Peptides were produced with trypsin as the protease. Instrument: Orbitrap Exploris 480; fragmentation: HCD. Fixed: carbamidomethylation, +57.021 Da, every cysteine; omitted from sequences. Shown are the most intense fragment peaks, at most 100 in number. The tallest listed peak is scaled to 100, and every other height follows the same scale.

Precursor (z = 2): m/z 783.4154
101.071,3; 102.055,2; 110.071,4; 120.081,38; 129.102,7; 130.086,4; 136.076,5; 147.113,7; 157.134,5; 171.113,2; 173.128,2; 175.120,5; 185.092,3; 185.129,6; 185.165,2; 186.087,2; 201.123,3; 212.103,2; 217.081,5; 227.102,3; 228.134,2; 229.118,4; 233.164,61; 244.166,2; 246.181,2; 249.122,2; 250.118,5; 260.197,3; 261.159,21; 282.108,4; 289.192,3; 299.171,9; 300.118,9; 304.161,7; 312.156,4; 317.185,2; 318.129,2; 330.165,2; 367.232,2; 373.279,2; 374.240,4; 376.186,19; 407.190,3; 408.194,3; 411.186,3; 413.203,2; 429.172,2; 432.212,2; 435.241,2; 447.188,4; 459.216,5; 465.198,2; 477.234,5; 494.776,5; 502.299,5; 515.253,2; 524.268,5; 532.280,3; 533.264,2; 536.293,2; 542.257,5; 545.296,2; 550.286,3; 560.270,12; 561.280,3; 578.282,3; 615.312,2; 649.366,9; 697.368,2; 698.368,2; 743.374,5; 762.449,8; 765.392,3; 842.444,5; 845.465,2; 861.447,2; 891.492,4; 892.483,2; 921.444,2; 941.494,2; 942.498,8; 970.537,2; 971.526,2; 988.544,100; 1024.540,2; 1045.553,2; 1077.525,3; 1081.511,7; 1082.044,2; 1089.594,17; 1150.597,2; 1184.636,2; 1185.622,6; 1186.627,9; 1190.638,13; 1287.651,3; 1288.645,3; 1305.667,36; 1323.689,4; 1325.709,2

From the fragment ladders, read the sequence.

The precursor sits at m/z 783.4154 with charge 2+, so the neutral mass is 1564.816 Da.

y ions: C-terminus first, starting mass water plus a proton (19.018):
y1 147.113: +128.095 = K
y2 246.181: +99.068 = V
y3 374.240: +128.059 = Q
y4 502.299: +128.059 = Q
y5 649.366: +147.067 = F
y6 762.449: +113.083 = L/I
y7 891.492: +129.043 = E
y8 988.544: +97.052 = P
y9 1089.594: +101.050 = T
y10 1190.638: +101.044 = T
y11 1305.667: +115.029 = D
The last y ion falls 260.16 short of MH+, which corresponds to a gap that may be F + L/I (this step gives no order)

b ions read from the N-terminal end; the starting point is a proton (1.007):
b2 261.159: +260.152 = a gap that may be F + L/I (this step gives no order)
b3 376.186: +115.027 = D
b4 477.234: +101.048 = T
b5 578.282: +101.048 = T

Sequence with mass gaps: {260.152}DTTPELFQQVK. L = Leu or Ile.

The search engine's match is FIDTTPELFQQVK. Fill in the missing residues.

- FI: calculated 260.152, observed 260.152
The peptide's calculated mass is 1564.814 Da.

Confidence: near certain
Matched peaks:
- y8, 988.54
- a2, 233.16
- imm F, 120.08
- y11, 1305.67
- b2, 261.16
- b3, 376.19
- y9, 1089.59
- y10, 1190.64
- b5-H2O, 560.27
- y5, 649.37
- DTT-H2O internal, 300.12
- y6, 762.45
- y1, 147.11
- y1-H2O, 129.10
- PELFQQ internal, 743.37
- b4, 477.23
- y4, 502.30
- DT internal, 217.08
- y8²⁺, 494.78
- y7, 891.49
- IDT-H2O internal, 312.16
- y3, 374.24
- y1-NH3, 130.09
- ID internal, 229.12
- y11-NH3, 1288.65
- y11-H2O, 1287.65
- imm Q, 101.07
- b5, 578.28
- PE internal, 227.10
- ID-CO internal, 201.12
- a5, 550.29
- y8-NH3, 971.53
- DTT internal, 318.13
- IDT internal, 330.17
- y2, 246.18
- y9-H2O²⁺, 536.29
- QV internal, 228.13
- PELFQ internal, 615.31
- y9²⁺, 545.30
- imm E, 102.06
- y8-H2O, 970.54